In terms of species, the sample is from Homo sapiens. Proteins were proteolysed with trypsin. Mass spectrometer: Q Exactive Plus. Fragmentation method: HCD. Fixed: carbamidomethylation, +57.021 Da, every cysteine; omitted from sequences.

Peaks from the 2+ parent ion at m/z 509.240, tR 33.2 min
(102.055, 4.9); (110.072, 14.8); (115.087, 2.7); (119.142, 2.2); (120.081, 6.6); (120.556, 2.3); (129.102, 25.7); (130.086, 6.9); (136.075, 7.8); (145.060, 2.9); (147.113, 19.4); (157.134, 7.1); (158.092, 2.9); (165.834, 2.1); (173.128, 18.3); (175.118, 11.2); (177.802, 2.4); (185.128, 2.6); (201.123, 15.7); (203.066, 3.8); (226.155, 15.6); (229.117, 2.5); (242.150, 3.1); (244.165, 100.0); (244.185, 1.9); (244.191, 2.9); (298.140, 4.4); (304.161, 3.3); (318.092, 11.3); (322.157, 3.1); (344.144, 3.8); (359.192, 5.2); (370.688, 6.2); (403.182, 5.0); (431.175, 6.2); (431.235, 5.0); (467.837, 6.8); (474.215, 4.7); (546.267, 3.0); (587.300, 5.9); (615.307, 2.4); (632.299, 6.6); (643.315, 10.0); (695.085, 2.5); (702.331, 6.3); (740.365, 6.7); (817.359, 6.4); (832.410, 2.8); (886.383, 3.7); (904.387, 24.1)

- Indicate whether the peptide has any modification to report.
  No, there is none to report.

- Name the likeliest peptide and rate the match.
  * ISDDIDDPK	high, 99%

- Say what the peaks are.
  - y_1-H2O, 129.10
- y_1-NH3, 130.09
- y_1, 147.11
- a_2, 173.13
- b_2, 201.12
- internal SD, 203.07
- y_2-H2O, 226.16
- internal DI, 229.12
- y_2, 244.17
- b_3-H2O, 298.14
- internal SDD, 318.09
- internal DDI, 344.14
- y_3, 359.19
- a_4, 403.18
- b_4, 431.18
- y_4, 474.22
- y_5, 587.30
- y_6, 702.33
- y_7, 817.36
- y_8-H2O, 886.38
- y_8, 904.39

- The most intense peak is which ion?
  That peak, m/z 244.165, is y_2: the last 2 residues (PK), charge 1+.

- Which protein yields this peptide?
  Protein IMPACT (IMPACT, Q9P2X3), residues 41 to 49.